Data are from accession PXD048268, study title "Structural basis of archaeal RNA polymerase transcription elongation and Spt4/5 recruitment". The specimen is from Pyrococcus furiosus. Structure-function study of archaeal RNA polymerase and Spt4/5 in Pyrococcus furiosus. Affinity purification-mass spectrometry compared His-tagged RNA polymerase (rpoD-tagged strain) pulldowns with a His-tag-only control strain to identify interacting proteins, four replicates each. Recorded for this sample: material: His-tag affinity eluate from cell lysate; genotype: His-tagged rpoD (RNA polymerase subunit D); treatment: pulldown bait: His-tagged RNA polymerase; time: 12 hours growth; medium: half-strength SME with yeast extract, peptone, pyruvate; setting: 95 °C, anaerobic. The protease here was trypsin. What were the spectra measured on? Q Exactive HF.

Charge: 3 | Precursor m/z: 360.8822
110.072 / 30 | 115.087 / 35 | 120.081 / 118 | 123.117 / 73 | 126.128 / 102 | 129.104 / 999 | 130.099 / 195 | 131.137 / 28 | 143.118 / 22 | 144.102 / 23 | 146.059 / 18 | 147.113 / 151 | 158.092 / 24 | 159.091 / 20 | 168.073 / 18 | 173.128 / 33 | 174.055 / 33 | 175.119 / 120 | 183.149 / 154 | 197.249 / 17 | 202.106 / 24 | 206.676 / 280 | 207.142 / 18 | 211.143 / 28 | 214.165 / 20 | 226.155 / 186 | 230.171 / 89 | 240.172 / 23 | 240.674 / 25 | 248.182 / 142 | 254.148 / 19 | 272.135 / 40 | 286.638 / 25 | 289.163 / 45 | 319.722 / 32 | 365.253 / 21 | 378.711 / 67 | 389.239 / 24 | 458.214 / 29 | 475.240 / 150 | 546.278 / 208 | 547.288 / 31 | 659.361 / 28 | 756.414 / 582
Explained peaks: 175.119 -> y1, 289.163 -> y2, 475.240 -> y3, 546.278 -> y4, 659.361 -> y5, 756.414 -> y6, 378.711 -> y6++, 158.092 -> y1-NH3, 272.135 -> y2-NH3, 458.214 -> y3-NH3, 159.091 -> immonium W
Possible identities:
1. VPKPIAWNR (prob. 0.99)
Mods: none; Molecular formula: C51H81N15O11; Calculated monoisotopic mass: 1079.6240 Da; Share of listed intensity explained: 30%; Backbone bonds with an ion: 6 of 8; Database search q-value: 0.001; Protein's organism: Pyrococcus furiosus; Neutral mass: 1079.625 Da; Order taken from the database: V1-K3